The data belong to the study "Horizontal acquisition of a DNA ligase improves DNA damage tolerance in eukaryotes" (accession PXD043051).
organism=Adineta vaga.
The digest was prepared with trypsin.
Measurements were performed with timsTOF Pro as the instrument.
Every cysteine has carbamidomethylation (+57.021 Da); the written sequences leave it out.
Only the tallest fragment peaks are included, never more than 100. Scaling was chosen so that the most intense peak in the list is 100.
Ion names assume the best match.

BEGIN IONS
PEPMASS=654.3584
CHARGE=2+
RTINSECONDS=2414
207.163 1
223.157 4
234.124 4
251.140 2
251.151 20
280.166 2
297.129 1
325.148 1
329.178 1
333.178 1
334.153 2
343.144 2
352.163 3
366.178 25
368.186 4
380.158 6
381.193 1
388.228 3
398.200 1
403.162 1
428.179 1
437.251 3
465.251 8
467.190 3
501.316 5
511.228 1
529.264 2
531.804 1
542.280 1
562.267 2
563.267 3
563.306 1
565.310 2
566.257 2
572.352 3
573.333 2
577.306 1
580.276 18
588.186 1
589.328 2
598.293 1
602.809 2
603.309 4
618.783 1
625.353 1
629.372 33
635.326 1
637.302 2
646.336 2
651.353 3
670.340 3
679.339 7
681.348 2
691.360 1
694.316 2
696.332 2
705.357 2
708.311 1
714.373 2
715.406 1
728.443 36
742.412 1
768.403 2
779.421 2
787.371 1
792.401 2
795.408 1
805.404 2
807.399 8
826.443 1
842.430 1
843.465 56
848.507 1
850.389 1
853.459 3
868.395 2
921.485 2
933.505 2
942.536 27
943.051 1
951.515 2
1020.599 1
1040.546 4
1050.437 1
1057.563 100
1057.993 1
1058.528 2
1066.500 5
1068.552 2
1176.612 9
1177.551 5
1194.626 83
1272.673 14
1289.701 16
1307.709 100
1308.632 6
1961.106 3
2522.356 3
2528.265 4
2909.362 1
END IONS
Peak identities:
| m/z | ion |
|---|---|
| 1307.709 | p |
| 1057.563 | y10 |
| 1194.626 | y11 |
| 843.465 | y8 |
| 728.443 | y7 |
| 629.372 | y6 |
| 942.536 | y9 |
| 366.178 | b3 |
| 251.151 | b2 |
| 580.276 | b5 |
| 1176.612 | y11-H2O |
| 807.399 | b8 |
| 465.251 | b4 |
| 679.339 | b6 |
| 501.316 | y4 |
| 1040.546 | y10-NH3 |
| 223.157 | a2 |
| 388.228 | y3 |
| 352.163 | int. HDV |
| 467.190 | int. HDVD |
| 572.352 | y5 |
| 437.251 | a4 |
| 562.267 | b5-H2O |
| 826.443 | y8-NH3 |
Top hit: LHDVDVGAIVNR (prob. 0.99)
Modifications: none
Intensity explained: 76%
Bonds covered: 9 of 11
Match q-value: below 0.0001
Precursor neutral mass: 1306.702 Da